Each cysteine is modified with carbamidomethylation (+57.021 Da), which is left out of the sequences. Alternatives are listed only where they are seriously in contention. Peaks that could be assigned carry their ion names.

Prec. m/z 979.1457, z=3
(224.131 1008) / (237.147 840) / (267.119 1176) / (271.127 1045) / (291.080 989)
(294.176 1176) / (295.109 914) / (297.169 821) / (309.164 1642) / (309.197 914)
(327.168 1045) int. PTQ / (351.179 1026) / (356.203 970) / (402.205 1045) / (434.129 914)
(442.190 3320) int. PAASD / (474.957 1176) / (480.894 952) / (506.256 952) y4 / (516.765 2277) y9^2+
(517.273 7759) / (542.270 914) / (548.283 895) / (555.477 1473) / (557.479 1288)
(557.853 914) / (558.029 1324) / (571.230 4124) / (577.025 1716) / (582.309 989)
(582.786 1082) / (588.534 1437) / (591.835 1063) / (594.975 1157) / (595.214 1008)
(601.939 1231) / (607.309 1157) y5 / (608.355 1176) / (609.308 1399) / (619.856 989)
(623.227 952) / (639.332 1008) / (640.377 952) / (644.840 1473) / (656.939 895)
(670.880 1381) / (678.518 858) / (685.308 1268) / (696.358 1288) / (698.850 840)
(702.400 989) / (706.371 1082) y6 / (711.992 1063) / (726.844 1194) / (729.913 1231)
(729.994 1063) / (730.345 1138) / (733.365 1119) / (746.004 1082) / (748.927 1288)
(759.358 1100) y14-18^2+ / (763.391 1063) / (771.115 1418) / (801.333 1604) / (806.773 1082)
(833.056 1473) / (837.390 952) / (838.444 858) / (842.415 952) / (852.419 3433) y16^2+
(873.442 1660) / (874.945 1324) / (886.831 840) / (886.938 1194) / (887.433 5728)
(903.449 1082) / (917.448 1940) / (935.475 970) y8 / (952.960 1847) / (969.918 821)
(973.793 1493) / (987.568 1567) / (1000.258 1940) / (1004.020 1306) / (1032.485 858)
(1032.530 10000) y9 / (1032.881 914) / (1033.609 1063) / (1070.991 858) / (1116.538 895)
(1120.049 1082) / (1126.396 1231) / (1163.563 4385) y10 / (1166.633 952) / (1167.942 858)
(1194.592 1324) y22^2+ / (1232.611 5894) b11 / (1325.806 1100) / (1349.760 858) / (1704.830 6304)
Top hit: EGLTFDDVLLEPAASDVMPTQVTTETR
Conf.: probable
Modifications: none
Elemental formula: C126H203N31O47S

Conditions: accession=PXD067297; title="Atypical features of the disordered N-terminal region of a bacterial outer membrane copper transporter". Origin (species): Caulobacter vibrioides NA1000. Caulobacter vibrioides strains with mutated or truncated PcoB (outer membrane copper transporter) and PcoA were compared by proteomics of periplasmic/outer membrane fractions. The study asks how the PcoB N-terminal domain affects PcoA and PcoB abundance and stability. Sample details: strain: NA1000; medium: PYE. Cleaved with trypsin. Instrument used: timsTOF Pro.